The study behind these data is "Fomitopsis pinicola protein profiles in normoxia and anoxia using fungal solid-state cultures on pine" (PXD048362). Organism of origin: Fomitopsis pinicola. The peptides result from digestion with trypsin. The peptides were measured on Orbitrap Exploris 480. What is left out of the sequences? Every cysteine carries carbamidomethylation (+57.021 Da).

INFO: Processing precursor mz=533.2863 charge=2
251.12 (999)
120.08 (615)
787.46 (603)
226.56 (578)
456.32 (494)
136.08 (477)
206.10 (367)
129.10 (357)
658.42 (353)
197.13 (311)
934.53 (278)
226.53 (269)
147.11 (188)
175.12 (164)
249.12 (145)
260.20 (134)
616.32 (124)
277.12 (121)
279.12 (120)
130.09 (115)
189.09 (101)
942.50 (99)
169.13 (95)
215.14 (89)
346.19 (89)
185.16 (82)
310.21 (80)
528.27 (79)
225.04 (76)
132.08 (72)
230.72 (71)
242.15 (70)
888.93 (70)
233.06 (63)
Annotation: [(251.12, "a2"), (120.08, "immonium F"), (787.46, "y7"), (456.32, "y4"), (129.10, "y1-H2O"), (658.42, "y6"), (197.13, "internal PV"), (934.53, "y8"), (147.11, "y1"), (249.12, "internal FE-CO"), (260.20, "y2"), (277.12, "internal FE"), (279.12, "b2"), (130.09, "y1-NH3"), (169.13, "internal PV-CO"), (310.21, "internal PVI")]
Best hit: MFETTPVIK (99%)
PTMs: none
Formula: C49H80N10O14S
Mass error: +0.4 ppm
Explained intensity: 63%
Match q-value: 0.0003
Stretches of unproven order: P6-V7